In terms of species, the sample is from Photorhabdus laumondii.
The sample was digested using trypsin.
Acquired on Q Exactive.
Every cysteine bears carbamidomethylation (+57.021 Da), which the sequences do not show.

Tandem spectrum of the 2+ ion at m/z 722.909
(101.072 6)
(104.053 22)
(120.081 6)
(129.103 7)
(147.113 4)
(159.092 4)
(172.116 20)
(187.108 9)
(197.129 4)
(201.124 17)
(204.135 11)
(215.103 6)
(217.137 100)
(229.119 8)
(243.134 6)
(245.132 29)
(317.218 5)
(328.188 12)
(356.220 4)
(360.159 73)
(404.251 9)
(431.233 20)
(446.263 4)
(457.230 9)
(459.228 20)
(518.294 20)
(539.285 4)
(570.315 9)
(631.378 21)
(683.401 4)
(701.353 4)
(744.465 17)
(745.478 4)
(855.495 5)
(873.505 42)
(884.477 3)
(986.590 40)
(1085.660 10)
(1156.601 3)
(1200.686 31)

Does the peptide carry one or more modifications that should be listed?
Modifications to report: none.

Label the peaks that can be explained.
- immonium M, 104.053
- y1-18, 129.103
- y1, 147.113
- y2-17, 187.108
- int(SL), 201.124
- y2, 204.135
- int(DV), 215.103
- a2, 217.137
- int(ID), 229.119
- int(IE), 243.134
- b2, 245.132
- y3, 317.218
- int(IDV), 328.188
- int(IEI), 356.220
- b3, 360.159
- y4, 404.251
- a4, 431.233
- int(DVIE), 457.230
- b4, 459.228
- y5, 518.294
- y6, 631.378
- b6, 701.353
- y7, 744.465
- y7 M+1, 745.478
- y8-18, 855.495
- y8, 873.505
- y9, 986.590
- y10, 1085.660
- y11, 1200.686

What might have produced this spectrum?
MIDVIEIINSLGK
Confidence: firm, 99%
Other contenders: none

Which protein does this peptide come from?
Pyocin immunity protein (GPY51_13245, A0A6L9JK85), residues 1 to 13.

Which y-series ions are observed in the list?
y1, y2, y3, y4, y5, y6, y7, y8, y9, y10 and y11.

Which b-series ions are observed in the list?
b2, b3, b4 and b6.